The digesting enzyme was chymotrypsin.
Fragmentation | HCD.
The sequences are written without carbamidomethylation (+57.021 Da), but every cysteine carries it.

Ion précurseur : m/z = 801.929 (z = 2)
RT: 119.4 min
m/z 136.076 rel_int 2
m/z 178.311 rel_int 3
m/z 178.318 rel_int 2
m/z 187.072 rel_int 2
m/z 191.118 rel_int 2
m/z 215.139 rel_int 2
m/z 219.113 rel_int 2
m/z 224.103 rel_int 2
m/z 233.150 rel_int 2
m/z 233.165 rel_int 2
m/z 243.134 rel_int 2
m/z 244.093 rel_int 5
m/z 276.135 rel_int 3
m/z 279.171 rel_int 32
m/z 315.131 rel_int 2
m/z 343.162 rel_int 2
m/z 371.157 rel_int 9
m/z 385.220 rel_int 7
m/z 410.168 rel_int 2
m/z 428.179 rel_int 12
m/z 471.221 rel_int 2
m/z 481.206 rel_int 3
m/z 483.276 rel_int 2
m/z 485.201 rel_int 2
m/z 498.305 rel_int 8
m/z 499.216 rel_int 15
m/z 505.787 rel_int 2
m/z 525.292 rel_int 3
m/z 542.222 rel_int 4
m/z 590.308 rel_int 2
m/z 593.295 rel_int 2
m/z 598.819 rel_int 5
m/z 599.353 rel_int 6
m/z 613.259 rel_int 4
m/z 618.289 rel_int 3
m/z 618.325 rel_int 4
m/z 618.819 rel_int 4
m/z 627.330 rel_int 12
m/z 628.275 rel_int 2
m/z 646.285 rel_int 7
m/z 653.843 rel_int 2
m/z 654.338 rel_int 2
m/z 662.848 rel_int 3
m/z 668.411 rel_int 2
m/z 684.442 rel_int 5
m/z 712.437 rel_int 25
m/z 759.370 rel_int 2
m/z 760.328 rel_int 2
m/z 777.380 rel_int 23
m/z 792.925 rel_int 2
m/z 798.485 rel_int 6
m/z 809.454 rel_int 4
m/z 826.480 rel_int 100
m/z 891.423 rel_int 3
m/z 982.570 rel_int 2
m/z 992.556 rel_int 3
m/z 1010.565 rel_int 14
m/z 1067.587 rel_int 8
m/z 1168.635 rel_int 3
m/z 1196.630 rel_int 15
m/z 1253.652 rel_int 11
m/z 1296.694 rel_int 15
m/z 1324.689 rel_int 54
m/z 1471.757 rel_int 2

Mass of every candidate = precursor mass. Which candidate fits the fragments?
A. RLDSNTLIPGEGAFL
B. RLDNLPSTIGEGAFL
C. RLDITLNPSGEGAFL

Best fit: C
Count of matched b and y ions: 13 for A, 13 for B and 19 for C.

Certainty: 99%
Fragment ions: y2 279.171, y6 593.295, y8 777.380, y9 891.423, b3 385.220, b4 498.305, b5 599.353, b6 712.437, b7 826.480, b9 1010.565, b9++ 505.787, b10 1067.587, b11 1196.630, b11++ 598.819, b12 1253.652, b12++ 627.330, b13 1324.689, b13++ 662.848, b14 1471.757, y8-H2O 759.370, b7-NH3 809.454, b9-H2O 992.556, b10-H2O++ 525.292, b11-NH3++ 590.308, b12-H2O++ 618.325, b12-NH3++ 618.819, b13-H2O++ 653.843, b13-NH3++ 654.338, a6 684.442, a7 798.485, a9 982.570, a11 1168.635, a13 1296.694, parent-H2O++ 792.925, int(GE) 187.072, int(AF-CO) 191.118, int(IT) 215.139, int(AF) 219.113, int(GEG) 244.093, int(GAF) 276.135, int(GEGA) 315.131, int(PSGE) 371.157, int(PSGEG) 428.179, int(PSGEGA) 499.216